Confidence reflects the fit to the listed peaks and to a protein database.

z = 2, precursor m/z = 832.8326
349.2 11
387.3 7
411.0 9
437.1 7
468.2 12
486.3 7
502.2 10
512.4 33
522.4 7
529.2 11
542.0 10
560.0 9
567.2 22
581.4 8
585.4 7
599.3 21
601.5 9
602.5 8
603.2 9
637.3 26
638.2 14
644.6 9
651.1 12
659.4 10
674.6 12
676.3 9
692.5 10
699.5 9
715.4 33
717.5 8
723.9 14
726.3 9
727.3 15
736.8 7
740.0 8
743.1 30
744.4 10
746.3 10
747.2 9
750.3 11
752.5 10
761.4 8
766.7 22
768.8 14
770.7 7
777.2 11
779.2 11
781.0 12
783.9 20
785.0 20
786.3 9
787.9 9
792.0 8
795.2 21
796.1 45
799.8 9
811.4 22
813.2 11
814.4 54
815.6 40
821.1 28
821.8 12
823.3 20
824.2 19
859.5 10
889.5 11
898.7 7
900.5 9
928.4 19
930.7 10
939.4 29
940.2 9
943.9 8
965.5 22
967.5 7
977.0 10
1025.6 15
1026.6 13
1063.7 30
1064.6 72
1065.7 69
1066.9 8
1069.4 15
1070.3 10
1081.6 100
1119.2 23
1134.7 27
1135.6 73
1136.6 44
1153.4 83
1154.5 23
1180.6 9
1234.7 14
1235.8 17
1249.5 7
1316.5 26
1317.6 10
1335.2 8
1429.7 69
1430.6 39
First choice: AC[Carbamidomethyl]PSGSTDYDVYLC[Carbamidomethyl]G
Match confidence: 99%
Calculated mass: 1663.6494 Da; Precursor error: +0.7 ppm; Bond coverage: 6 of 14; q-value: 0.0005
Peak annotations: 349.2 -> y3 | 512.4 -> y4 | 726.3 -> y6 | 889.5 -> y7 | 1249.5 -> y11 | 939.4 -> b9 | 1153.4 -> b11 | 1316.5 -> b12 | 1429.7 -> b13 | 1154.5 -> b11 13C | 1317.6 -> b12 13C | 1430.6 -> b13 13C

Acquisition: The sample derives from Ceratopteris richardii. The sample: run type: fraction series; material: frond extract; extract: native extract, size exclusion chromatography. The digest was prepared with trypsin. Data were collected on Orbitrap Fusion. MS2 resolution: low (0.5 m/z tolerance).